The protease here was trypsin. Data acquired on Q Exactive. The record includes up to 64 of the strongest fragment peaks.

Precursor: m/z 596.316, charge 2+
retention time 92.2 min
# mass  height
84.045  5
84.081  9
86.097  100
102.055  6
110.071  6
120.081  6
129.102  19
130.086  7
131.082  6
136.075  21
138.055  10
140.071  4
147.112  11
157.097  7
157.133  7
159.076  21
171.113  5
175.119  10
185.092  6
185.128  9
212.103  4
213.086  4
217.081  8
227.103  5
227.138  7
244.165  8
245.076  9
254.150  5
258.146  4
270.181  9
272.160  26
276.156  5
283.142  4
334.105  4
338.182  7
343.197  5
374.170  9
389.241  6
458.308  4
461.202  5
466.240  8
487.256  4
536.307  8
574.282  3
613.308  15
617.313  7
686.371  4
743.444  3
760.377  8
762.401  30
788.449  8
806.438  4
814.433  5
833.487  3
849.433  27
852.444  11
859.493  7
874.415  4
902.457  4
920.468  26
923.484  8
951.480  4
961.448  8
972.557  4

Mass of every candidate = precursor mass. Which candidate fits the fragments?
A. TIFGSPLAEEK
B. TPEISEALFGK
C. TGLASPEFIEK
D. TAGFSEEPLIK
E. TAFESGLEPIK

Select C (TGLASPEFIEK). The number of matched b and y ions is 3 for A, 1 for B, 10 for C, 1 for D and 2 for E.

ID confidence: 0.99
Peaks accounted for: 84.045 [E-H2O immonium] | 84.081 [K-NH3 immonium] | 86.097 [L/I immonium] | 102.055 [E immonium] | 120.081 [F immonium] | 129.102 [y1-H2O] | 130.086 [y1-NH3] | 131.082 [a2] | 147.112 [y1] | 157.097 [SP-CO internal] | 157.133 [LA-CO internal] | 159.076 [b2] | 171.113 [GL internal] | 185.092 [SP internal] | 185.128 [LA internal] | 227.103 [PE internal] | 244.165 [a3] | 254.150 [b3-H2O] | 258.146 [y2-H2O] | 272.160 [b3] | 276.156 [y2] | 343.197 [b4] | 374.170 [PEF internal] | 389.241 [y3] | 461.202 [SPEF internal] | 487.256 [PEFI internal] | 536.307 [y4] | 762.401 [y6] | 849.433 [y7] | 902.457 [y8-H2O] | 920.468 [y8]